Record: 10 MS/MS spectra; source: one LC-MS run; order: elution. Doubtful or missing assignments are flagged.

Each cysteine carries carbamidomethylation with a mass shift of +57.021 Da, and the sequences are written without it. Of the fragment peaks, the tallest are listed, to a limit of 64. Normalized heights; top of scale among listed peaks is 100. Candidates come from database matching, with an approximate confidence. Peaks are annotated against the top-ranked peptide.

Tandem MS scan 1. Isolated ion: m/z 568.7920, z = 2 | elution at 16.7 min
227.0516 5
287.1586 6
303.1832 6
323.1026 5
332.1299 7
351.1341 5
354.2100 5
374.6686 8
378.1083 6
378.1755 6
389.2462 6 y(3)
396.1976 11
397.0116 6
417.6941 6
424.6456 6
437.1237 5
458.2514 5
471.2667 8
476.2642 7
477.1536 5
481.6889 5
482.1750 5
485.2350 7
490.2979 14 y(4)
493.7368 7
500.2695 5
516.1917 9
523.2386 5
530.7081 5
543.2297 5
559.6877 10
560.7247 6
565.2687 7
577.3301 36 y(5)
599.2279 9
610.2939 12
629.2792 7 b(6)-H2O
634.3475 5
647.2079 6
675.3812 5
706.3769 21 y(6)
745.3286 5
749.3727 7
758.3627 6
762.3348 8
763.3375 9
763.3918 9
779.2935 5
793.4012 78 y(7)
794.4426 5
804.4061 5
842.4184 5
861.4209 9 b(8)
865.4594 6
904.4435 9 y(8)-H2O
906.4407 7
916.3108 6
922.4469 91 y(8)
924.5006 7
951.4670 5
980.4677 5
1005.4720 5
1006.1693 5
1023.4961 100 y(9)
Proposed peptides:
* ITESESTITR: 99%
Calculated mass: 1135.5721 Da | Precursor mass error: -2.3 ppm | Bonds covered: 8 of 9 | Measured neutral mass: 1135.569 Da

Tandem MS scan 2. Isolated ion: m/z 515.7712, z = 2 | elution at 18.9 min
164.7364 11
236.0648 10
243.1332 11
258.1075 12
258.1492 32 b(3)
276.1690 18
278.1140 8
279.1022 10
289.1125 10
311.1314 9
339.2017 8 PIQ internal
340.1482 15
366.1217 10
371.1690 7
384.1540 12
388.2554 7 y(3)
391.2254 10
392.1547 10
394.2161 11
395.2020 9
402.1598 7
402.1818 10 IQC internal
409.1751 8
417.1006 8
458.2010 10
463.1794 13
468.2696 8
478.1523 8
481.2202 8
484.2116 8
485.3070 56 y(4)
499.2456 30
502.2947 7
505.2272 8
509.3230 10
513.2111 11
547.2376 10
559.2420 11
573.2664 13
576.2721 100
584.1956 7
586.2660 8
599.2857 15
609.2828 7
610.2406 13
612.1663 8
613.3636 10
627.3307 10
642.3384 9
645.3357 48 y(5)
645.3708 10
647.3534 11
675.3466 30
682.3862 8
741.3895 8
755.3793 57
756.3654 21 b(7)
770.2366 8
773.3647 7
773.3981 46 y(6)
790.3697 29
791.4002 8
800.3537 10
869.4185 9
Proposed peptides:
* SGIQCPIQK: 99%
Calculated mass: 1029.5277 Da | Precursor mass error: +0.1 ppm | Bonds covered: 5 of 8 | Measured neutral mass: 1029.528 Da

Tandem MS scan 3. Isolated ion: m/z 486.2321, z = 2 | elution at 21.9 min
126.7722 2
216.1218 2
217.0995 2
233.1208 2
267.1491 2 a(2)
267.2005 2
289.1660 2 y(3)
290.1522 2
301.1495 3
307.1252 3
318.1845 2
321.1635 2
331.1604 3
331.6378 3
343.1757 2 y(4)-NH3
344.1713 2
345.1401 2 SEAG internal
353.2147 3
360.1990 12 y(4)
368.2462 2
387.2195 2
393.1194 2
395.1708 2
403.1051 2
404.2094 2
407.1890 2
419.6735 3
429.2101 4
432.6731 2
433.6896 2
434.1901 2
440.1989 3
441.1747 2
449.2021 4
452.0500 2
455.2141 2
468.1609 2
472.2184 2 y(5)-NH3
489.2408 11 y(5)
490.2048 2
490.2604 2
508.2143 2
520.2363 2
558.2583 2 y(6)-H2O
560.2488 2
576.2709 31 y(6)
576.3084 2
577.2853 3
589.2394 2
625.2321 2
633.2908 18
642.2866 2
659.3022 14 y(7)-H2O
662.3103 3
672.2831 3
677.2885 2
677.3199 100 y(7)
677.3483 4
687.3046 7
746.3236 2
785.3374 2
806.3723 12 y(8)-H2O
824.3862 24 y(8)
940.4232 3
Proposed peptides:
* FFTSEAGGR: 99%
Calculated mass: 970.4508 Da | Precursor mass error: -1.2 ppm | Bonds covered: 6 of 8 | Measured neutral mass: 970.450 Da

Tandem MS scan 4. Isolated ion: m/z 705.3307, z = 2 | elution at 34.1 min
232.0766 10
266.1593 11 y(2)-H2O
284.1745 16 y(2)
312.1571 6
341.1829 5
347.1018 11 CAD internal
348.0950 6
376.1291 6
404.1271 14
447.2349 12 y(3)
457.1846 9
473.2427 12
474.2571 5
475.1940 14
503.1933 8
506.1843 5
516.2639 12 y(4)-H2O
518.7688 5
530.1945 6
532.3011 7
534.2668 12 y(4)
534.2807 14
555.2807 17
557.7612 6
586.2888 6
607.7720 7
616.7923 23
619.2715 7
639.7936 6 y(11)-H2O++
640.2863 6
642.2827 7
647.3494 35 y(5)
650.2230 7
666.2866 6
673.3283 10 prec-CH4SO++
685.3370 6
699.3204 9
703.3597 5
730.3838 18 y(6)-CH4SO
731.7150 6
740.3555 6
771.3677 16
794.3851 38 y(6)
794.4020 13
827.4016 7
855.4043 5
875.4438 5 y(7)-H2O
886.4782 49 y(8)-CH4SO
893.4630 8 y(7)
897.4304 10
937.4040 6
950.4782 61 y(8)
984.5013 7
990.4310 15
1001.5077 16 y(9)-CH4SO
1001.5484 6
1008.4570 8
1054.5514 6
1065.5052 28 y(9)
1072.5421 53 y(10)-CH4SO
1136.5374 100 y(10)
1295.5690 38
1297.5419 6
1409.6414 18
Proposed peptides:
* ICADGVM[Oxidation]LSYHK: 99%
Calculated mass: 1408.6479 Da | Precursor mass error: -0.8 ppm | Bonds covered: 9 of 11 | Measured neutral mass: 1408.647 Da

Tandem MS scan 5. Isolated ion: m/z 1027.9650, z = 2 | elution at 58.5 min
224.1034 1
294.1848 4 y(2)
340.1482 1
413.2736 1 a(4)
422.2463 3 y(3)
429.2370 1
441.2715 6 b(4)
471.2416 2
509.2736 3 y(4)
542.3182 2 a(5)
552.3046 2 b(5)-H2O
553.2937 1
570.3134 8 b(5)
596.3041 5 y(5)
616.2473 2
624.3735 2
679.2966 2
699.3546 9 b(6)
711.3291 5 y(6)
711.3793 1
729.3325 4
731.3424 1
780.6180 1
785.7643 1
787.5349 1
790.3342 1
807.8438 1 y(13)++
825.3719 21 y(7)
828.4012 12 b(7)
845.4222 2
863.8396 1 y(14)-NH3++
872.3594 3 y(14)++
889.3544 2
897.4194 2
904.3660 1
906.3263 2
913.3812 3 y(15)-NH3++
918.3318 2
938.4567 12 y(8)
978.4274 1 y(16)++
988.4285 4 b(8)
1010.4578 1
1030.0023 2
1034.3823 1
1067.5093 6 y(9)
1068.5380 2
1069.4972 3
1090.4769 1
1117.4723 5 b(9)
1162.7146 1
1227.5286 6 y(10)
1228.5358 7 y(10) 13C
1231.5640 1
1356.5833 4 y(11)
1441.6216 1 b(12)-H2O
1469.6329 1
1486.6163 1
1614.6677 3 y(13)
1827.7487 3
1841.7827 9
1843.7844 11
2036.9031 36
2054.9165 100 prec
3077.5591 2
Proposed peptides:
* VLVEEEECELNDSSQFK: 99%
Calculated mass: 2053.9150 Da | Precursor mass error: +0.2 ppm | Bonds covered: 14 of 16 | Measured neutral mass: 2053.915 Da

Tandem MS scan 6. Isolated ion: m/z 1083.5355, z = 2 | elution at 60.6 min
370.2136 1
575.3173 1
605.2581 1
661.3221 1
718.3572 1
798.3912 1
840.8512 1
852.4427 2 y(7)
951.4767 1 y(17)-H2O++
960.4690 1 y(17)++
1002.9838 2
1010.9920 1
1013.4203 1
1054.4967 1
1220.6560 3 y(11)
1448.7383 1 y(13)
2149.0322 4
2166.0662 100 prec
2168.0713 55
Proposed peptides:
* FVQEVDNNPSALSEVDKFK: 60%
Measured neutral mass: 2165.056 Da

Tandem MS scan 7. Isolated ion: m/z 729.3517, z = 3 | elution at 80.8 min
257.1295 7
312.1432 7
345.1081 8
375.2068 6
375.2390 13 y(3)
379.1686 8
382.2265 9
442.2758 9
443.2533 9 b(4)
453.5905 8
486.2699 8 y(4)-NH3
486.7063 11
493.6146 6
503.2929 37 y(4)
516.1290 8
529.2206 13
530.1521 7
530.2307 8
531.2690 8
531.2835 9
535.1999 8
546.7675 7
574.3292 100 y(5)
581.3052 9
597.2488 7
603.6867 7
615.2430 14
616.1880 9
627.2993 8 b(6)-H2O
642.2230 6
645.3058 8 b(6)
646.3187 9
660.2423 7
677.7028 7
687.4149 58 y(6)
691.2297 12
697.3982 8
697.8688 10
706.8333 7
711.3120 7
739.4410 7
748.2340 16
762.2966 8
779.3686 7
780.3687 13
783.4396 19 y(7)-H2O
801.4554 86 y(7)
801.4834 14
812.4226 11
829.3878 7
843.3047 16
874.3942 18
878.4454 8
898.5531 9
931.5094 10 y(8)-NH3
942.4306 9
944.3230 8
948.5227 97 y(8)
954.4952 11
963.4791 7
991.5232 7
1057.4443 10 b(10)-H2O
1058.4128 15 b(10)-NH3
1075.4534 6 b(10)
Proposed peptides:
* LTLDSDNDNSYFNLAQSLR: 99%
Calculated mass: 2185.0287 Da | Precursor mass error: +2.1 ppm | Bonds covered: 9 of 18 | Measured neutral mass: 2185.033 Da

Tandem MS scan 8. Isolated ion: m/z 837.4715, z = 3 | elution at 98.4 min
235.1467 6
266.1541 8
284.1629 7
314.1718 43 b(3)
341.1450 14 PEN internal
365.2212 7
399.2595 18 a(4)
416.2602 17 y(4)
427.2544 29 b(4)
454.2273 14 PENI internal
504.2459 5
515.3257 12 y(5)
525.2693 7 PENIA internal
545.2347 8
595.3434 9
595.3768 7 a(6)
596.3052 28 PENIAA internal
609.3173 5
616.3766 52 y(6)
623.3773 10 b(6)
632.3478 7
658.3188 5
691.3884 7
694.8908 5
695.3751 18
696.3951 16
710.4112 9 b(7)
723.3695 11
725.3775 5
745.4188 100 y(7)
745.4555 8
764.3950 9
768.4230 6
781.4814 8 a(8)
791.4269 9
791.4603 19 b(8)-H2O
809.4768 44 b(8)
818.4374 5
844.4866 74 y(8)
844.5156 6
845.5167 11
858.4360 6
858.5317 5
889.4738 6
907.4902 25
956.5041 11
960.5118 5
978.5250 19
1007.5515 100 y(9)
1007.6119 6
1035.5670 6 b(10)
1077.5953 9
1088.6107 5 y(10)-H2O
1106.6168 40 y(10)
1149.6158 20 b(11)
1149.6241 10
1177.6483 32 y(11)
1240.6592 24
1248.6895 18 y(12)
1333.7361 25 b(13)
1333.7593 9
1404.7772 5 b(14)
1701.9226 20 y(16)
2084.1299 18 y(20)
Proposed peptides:
* IEALPVSVPENIAAVYVETVAVAR: 99%
Calculated mass: 2509.3792 Da | Precursor mass error: +5.4 ppm | Bonds covered: 16 of 23 | Measured neutral mass: 2509.393 Da

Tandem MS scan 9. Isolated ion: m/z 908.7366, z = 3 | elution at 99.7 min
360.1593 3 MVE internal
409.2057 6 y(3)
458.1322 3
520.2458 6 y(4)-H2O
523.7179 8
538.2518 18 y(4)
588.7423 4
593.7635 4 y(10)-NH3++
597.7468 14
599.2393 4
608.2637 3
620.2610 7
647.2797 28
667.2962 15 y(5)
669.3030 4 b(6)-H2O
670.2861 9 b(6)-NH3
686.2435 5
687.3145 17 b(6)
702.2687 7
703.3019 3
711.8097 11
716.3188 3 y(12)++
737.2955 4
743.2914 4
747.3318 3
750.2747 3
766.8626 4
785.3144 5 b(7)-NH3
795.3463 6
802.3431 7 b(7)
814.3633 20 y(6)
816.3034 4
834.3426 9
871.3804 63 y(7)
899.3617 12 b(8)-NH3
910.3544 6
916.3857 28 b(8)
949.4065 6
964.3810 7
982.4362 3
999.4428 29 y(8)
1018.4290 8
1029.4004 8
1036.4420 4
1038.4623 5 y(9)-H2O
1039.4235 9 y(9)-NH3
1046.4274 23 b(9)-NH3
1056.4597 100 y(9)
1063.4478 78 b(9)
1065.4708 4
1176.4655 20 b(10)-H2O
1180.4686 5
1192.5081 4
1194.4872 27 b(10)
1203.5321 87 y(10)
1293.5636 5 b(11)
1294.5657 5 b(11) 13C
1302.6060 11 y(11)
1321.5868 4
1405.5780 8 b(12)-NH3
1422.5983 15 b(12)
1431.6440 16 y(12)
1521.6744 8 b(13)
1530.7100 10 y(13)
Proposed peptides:
* VMNNDLDNFMVEVFGQGFEEDFK: 99%
Calculated mass: 2723.1884 Da | Precursor mass error: -0.1 ppm | Bonds covered: 15 of 22 | Measured neutral mass: 2723.188 Da

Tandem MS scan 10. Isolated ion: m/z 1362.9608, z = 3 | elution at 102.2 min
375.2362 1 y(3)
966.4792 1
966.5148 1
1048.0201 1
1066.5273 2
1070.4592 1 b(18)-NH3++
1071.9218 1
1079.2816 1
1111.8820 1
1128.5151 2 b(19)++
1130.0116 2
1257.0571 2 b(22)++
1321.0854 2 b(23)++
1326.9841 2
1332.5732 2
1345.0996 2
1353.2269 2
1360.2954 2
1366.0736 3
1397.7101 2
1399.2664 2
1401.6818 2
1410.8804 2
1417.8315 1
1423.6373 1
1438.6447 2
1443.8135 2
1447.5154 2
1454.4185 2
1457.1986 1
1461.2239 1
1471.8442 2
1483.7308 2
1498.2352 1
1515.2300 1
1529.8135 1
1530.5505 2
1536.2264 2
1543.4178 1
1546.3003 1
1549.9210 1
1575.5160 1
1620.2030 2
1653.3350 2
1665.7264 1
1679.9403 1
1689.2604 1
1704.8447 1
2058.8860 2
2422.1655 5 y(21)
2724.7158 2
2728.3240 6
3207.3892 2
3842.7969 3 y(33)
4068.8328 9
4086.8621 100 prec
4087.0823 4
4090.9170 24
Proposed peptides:
* DEPLSCDKEEDFSIQYTVVGEAQGFMDVM[Oxidation]YLVLSR: 30%
* DEPLSCDKEEDFSIQYTVVGEAQGFM[Oxidation]DVMYLVLSR: 25%
These differ only in where the modification sits.
Measured neutral mass: 4085.861 Da

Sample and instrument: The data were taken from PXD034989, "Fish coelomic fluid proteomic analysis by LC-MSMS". The protease used was trypsin. Measured on timsTOF Pro.